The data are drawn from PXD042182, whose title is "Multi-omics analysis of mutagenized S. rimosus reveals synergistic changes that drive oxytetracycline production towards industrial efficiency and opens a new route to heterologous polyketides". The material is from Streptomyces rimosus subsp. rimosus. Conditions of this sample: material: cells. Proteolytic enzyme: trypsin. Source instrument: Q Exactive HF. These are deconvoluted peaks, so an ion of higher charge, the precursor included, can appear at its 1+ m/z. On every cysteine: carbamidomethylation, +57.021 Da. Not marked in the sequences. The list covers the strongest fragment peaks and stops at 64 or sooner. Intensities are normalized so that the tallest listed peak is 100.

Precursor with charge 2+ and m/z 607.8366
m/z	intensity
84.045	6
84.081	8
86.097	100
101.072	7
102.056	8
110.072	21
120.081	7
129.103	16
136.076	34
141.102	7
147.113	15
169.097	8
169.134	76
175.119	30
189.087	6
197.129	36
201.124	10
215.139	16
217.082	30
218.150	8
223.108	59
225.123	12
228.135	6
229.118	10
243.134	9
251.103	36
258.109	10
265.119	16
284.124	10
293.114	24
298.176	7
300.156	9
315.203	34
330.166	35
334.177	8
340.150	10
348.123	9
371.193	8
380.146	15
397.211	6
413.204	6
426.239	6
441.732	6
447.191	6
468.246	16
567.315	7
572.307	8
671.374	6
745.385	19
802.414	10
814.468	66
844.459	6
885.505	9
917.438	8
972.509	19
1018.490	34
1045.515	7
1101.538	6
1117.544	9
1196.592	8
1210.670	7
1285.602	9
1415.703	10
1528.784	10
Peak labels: 147.113 = y1, 814.468 = y8, 885.505 = y9, 217.082 = b2, 330.166 = b3, 129.103 = y1-H2O, 189.087 = a2, 284.124 = internal-PGE, 300.156 = internal-DLA, 371.193 = internal-GELA, 397.211 = internal-DLAP, 468.246 = internal-PGELA, 567.315 = internal-PGELAV, 84.045 = E-H2O immonium, 84.081 = K-NH3 immonium, 86.097 = L/I immonium, 102.056 = E immonium
Call: TDLAPGELAVTK
Match probability: 90%
Mods: none
Formula: C53H91N13O19
Calculated monoisotopic mass: 1213.6554 Da
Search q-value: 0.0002
Precursor neutral mass: 1213.659 Da